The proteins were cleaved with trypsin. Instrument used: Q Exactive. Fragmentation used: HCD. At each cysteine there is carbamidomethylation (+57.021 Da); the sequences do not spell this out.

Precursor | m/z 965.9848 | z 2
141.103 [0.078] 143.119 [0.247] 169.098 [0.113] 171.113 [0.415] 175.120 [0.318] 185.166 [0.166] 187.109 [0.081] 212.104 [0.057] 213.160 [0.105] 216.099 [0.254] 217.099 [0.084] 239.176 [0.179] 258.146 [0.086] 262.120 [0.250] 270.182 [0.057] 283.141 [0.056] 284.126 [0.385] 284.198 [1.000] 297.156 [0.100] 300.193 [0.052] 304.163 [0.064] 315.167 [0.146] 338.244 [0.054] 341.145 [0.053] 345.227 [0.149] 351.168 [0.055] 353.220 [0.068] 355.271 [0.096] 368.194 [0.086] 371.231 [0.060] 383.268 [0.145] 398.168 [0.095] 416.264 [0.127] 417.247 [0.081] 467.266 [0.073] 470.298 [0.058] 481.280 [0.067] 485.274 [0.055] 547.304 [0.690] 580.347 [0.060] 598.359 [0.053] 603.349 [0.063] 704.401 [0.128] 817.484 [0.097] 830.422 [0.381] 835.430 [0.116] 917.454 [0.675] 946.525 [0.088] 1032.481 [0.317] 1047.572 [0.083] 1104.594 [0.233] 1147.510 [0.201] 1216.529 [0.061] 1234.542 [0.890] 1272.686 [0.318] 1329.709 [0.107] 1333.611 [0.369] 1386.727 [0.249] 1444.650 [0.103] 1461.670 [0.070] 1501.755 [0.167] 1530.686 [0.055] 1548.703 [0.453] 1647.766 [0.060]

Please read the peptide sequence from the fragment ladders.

The uncharged mass of the precursor at m/z 965.9848 (2+) is 1929.955 Da.

y series, read from the C-terminus, starting from water plus a proton (19.018):
y1 175.120: +156.102 = R
y3 345.227: +170.107 = a gap that fits A + V, or G + L/I (order open)
y4 416.264: +71.037 = A
y5 547.304: +131.040 = M
y(n) 830.422: +283.118 = a gap that fits P + W (order open)
y(n) 917.454: +87.032 = S
y(n) 1032.481: +115.027 = D
y(n) 1147.510: +115.029 = D
y(n) 1234.542: +87.032 = S
y(n) 1333.611: +99.069 = V
y(n) 1461.670: +128.059 = Q
y(n) 1548.703: +87.033 = S
y(n) 1647.766: +99.063 = V
Subtracting the last y ion from MH+: 283.20 = an unresolved gap

From the N-terminus, the b series, with one proton (1.007) as its origin:
b2 171.113: +170.106 = a gap that fits A + V, or G + L/I (order open)
b3 284.198: +113.085 = L/I
b4 383.268: +99.070 = V
b5 470.298: +87.030 = S
b6 598.359: +128.061 = Q

Together the steps give [gap 170.106]LVSQVSDDS[gap 283.118]MA[gap 170.107]R, with each open stretch written as its mass. Mass does not tell L from I, so L stands for either.

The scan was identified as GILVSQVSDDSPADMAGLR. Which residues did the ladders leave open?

- GI: calculated 170.106, observed 170.106
- PAD: calculated 283.117, observed 283.118
- GL: calculated 170.106, observed 170.107
Calculated mass 1929.947 Da; observed 1929.955 Da.

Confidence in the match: near certain, 99%
Peak identities:
141.103	internal PA-CO
143.119	a2
169.098	internal PA
171.113	b2
175.120	y1
185.166	internal LV-CO
187.109	internal VS
213.160	internal LV
216.099	internal SQ
284.126	internal PAD
284.198	b3
297.156	internal VSQ-H2O
300.193	internal LVS
315.167	internal VSQ
345.227	y3
355.271	a4
383.268	b4
416.264	y4
470.298	b5
547.304	y5
580.347	b6-H2O
598.359	b6
830.422	y8
917.454	y9
1032.481	y10
1147.510	y11
1216.529	y12-H2O
1234.542	y12
1333.611	y13
1444.650	y14-NH3
1461.670	y14
1530.686	y15-H2O
1548.703	y15
1647.766	y16